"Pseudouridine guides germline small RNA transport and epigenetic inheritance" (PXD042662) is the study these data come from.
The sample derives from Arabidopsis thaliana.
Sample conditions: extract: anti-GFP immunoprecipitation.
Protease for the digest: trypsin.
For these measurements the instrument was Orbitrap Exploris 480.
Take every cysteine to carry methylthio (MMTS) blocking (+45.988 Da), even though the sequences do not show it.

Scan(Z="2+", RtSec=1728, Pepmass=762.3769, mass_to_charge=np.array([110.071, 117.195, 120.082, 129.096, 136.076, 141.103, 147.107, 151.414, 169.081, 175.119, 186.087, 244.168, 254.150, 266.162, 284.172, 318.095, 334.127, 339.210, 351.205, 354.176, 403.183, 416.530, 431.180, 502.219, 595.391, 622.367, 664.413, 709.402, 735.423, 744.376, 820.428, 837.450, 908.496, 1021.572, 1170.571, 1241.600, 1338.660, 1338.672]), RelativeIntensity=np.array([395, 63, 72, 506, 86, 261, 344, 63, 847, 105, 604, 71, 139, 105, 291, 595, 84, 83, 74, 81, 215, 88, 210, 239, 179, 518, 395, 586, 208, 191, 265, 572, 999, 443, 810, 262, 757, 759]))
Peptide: GQPACLAQSPQLHK, 99%
Calculated monoisotopic mass: 1522.7385 Da | Precursor error: +0.5 ppm | Cleavages seen: 9 of 13 | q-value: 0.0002 | Neutral mass: 1522.739 Da | Stretches of unproven order: G1-Q2, P10-L12, H13-K14
Ions assigned: 908.496: y8 | 1170.571: y10 | 1338.672: y12 | 186.087: b2 | 318.095: int(PAC) | 709.402: y6 | 837.450: y7 | 622.367: y5 | 1021.572: y9 | 110.071: imm H | 284.172: y2 | 820.428: y7-NH3 | 1241.600: y11 | 431.180: int(PACL) | 266.162: y2-H2O | 334.127: int(ACL) | 354.176: b4